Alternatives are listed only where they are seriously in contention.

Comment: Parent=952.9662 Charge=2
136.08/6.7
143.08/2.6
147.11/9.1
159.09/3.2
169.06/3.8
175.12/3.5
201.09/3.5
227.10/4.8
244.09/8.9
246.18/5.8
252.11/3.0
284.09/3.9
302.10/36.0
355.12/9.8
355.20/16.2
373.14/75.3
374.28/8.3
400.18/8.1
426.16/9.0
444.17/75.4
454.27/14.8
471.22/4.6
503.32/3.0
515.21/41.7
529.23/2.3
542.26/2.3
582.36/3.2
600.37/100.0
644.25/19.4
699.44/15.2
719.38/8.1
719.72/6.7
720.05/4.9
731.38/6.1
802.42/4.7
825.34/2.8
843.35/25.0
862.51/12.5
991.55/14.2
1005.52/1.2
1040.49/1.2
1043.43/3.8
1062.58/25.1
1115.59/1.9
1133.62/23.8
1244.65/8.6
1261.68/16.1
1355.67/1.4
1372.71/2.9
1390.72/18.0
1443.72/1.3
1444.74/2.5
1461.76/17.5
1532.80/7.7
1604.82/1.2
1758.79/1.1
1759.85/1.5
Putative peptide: (+42.01)-SGDAAAEQAAEYVPEKVK, firm
Modifications: acetylation on the N-terminus; Formula: C82H129N21O31; Monoisotopic mass: 1903.9163 Da; Error: +0.8 ppm; Intensity explained: 91%; Cleavages seen: 15 of 17; Residues whose order the peaks leave open: S1-D3
Assignments: 600.37 = y5; 444.17 = b5; 373.14 = b4; 515.21 = b6; 302.10 = b3; 1062.58 = y9; 843.35 = b9; 1133.62 = y10; 644.25 = b7; 1390.72 = y12; 1461.76 = y13; 355.20 = int. PEK; 1261.68 = y11; 699.44 = y6; 454.27 = int. VPEK; 991.55 = y8; 355.12 = b4-H2O; 147.11 = y1; 426.16 = b5-H2O; 244.09 = int. GDA; 1244.65 = y11-NH3; 374.28 = y3; 400.18 = int. AAEQ; 1532.80 = y14; 136.08 = imm Y; 731.38 = y13 2+; 246.18 = y2; 227.10 = int. PE; 802.42 = y15 2+; 284.09 = b3-H2O; 1043.43 = b11; 169.06 = b2-H2O; 201.09 = int. AE; 582.36 = y5-H2O; 503.32 = y4; 1372.71 = y12-H2O; 825.34 = b9-H2O; 143.08 = int. AA; 1444.74 = y13-NH3

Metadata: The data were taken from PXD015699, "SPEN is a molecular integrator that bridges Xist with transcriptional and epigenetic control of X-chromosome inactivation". The specimen is from Mus musculus. For digestion, trypsin was used. Note that the data were acquired on Q Exactive HF-X with HCD fragmentation.